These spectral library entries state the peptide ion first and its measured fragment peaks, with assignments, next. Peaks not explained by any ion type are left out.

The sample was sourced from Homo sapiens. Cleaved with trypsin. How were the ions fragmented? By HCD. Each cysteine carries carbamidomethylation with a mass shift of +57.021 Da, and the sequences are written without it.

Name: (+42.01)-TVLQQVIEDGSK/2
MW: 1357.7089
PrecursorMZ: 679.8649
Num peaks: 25
129.103 15 y1-H2O
130.087 7 y1-NH3
147.113 15 y1
215.140 16 a2
225.123 100 b2-H2O
228.135 19 QV internal
242.151 14 LQ internal
243.134 41 b2
257.124 8 QQ internal
291.166 25 y3
328.224 9 a3
356.221 28 b3
406.190 13 y4
493.251 9 y9-H2O 2+
535.238 42 y5
612.334 8 b5
648.324 52 y6
747.390 41 y7
857.429 15 y8-H2O
858.428 21 y8-NH3
875.449 55 y8
985.501 9 y9-H2O
986.493 36 y9-NH3
1003.508 37 y9
1116.603 17 y10
Est. probability: 0.99

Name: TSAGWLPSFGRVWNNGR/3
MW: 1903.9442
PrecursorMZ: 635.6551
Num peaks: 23
159.091 9 imm. W
161.092 10 a2
171.076 12 b2-H2O
189.086 8 b2
242.113 8 b3-H2O
244.107 5 GW internal
315.145 7 y5-NH3 2+
317.145 3 b4
475.229 4 a5
485.212 3 b5-H2O
503.224 3 b5
596.805 1 y10 2+
616.310 3 b6
645.327 100 y11 2+
693.357 3 y12-NH3 2+
701.868 44 y12 2+
745.371 1 y6
794.906 19 y13 2+
823.419 39 y14 2+
858.937 45 y15 2+
902.456 6 y16 2+
1175.558 1 y10-NH3
1272.615 3 y11-NH3
Est. probability: 0.99

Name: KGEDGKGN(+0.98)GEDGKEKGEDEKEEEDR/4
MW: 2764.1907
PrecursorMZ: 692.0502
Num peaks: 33
290.145 21 y2
403.188 7 y6 2+
419.187 7 y3
430.192 14 b4
458.704 19 y7-H2O 2+
467.708 26 y7 2+
487.214 7 b5
544.727 9 b11 2+
548.232 16 y4
559.923 13 y14 3+
598.266 7 y15 3+
659.264 12 y5-H2O
660.283 26 y17 3+
677.275 31 y5
682.300 8 y11 2+
687.552 31 p-H2O 4+
687.801 89 p-NH3 4+
688.050 100 p-NH3 4+ M+1
746.817 7 y12 2+
779.335 8 y21 3+
779.675 17 y21 3+ M+1
787.351 9 b8
805.368 12 y6
826.019 7 b23 3+
839.374 7 y14 2+
864.363 6 b24 3+
879.708 22 y24 3+
896.892 7 y15 2+
907.889 7 b18-NH3 2+
916.397 22 b18 2+
980.906 8 b19 2+
989.921 8 y17 2+
1088.445 8 b11
Est. probability: 0.90

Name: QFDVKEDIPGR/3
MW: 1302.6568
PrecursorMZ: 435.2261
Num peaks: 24
120.081 7 imm. F
158.092 4 y1-NH3
165.100 14 y3 2+
175.119 28 y1
228.171 3 VK internal
232.140 14 y2
248.139 3 a2
258.123 7 b2-H2O
259.106 5 b2-NH3
311.182 4 y3-H2O
312.165 12 y3-NH3
329.193 100 y3
365.182 3 b6-H2O 2+
373.147 31 b3-H2O
407.724 7 y7 2+
422.695 6 b7-H2O 2+
442.277 36 y4
472.222 12 b4-H2O
557.304 15 y5
600.313 3 b5-H2O
668.336 4 y6-H2O
686.346 19 y6
814.440 3 y7
845.369 15 b7-NH3
Est. probability: 0.99

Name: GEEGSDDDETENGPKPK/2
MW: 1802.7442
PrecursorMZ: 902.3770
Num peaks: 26
129.102 8 y1-H2O
147.112 7 y1
159.077 31 a2
187.071 74 b2
226.155 30 y2-H2O
244.165 76 y2
283.176 7 GPK internal
316.113 11 b3
469.315 12 y4
526.339 29 y5
640.375 46 y6
716.315 35 y13 2+
744.822 73 y14 2+
800.336 44 y15-H2O 2+
805.250 8 b8
809.345 100 y15 2+
864.857 8 y16-H2O 2+
870.466 38 y8
893.383 51 p-H2O 2+
893.871 51 p-NH3 2+
999.505 39 y9
1114.538 37 y10
1229.580 42 y11
1344.583 51 y12
1431.631 12 y13
1488.646 42 y14
Est. probability: 0.99